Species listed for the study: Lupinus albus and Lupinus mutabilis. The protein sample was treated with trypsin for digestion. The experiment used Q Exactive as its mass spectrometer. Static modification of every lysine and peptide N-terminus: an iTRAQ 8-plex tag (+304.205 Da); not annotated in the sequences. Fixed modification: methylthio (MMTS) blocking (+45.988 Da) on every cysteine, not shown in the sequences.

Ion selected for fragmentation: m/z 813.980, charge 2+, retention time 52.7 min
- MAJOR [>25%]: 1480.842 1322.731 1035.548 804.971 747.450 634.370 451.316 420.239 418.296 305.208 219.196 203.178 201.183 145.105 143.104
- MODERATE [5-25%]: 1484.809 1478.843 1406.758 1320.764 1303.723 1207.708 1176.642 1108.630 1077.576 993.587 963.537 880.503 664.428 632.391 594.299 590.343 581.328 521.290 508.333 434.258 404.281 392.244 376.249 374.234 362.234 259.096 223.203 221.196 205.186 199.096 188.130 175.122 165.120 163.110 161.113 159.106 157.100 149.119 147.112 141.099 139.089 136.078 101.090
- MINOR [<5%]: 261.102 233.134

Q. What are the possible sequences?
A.
* DTIITDNVK (very high)

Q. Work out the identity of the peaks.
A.
451.316	y(1)
664.428	y(3)
880.503	y(5)
993.587	y(6)
1207.708	y(8)
420.239	b(1)
521.290	b(2)
634.370	b(3)
747.450	b(4)
963.537	b(6)
1077.576	b(7)
1176.642	b(8)
392.244	a(1)
804.971	p-H2O^2

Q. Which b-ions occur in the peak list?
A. b1, b2, b3, b4, b6, b7 and b8.